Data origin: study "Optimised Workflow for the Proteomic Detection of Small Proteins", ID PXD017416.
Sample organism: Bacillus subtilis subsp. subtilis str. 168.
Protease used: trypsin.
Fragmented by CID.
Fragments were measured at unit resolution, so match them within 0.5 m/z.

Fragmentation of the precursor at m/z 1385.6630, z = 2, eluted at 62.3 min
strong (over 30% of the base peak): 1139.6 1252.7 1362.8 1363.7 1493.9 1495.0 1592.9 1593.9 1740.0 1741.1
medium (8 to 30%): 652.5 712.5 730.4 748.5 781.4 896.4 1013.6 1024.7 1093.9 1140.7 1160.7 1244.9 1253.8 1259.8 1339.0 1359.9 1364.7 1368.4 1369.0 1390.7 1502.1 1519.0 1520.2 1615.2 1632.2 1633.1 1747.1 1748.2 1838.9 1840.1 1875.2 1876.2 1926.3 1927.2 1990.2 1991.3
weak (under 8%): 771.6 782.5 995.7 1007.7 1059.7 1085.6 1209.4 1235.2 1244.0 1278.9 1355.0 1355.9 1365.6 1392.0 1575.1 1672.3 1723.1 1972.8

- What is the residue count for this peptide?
  Its length is 24 residues.

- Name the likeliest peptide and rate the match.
  GILAETYPSVFVIQLDQDENSFER 99%

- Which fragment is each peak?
  - 652.5: y5
- 781.4: y6
- 896.4: y7
- 1024.7: y8
- 1139.6: y9
- 1252.7: y10
- 1493.9: y12
- 1592.9: y13
- 1740.0: y14
- 1838.9: y15
- 1926.3: y16
- 1093.9: y18(2+)
- 748.5: b7
- 1390.7: b13
- 1519.0: b14
- 1632.2: b15
- 1747.1: b16
- 1875.2: b17
- 1990.2: b18
- 1007.7: y8-NH3
- 1363.7: y11-NH3
- 1575.1: y13-H2O
- 1723.1: y14-NH3
- 1235.2: y21-H2O(2+)
- 730.4: b7-H2O
- 1013.6: b10-H2O
- 1160.7: b11-H2O
- 1259.8: b12-H2O
- 1502.1: b14-NH3
- 782.5: y6 M+1
- 1140.7: y9 M+1
- 1253.8: y10 M+1
- 1364.7: y11-NH3 M+1
- 1495.0: y12 M+1
- 1520.2: b14 M+1
- 1593.9: y13 M+1
- 1633.1: b15 M+1
- 1741.1: y14 M+1
- 1748.2: b16 M+1
- 1840.1: y15 M+1
- 1876.2: b17 M+1
- 1927.2: y16 M+1
- 1991.3: b18 M+1

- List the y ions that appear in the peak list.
  y5, y6, y7, y8, y9, y10, y12, y13, y14, y15, y16 and y18.

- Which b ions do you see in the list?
  b7, b13, b14, b15, b16, b17 and b18.